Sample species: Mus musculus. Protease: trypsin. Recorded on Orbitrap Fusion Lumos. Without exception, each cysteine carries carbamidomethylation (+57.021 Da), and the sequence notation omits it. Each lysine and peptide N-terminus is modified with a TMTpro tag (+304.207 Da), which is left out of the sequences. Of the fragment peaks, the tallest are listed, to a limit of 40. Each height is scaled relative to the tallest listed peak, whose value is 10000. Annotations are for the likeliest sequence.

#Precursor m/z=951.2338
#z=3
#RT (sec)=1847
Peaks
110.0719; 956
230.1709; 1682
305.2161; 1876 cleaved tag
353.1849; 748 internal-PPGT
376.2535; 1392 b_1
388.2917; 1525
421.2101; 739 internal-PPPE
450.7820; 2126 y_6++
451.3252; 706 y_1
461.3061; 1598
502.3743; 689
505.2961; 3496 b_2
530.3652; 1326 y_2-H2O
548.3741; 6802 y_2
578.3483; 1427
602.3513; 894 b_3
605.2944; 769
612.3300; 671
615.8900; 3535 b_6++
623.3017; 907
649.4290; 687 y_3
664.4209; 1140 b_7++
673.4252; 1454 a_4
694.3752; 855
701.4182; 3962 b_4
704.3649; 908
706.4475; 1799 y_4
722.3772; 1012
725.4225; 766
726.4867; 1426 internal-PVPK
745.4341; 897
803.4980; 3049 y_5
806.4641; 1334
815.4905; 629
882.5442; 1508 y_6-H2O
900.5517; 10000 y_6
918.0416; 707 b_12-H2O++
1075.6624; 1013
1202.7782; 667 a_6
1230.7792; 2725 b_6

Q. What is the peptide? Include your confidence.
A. AEPVPKPPPETTVPPGTPK (confidence 0.99)

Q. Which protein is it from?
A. Protein bassoon (Bsn, O88737), residues 629 to 647.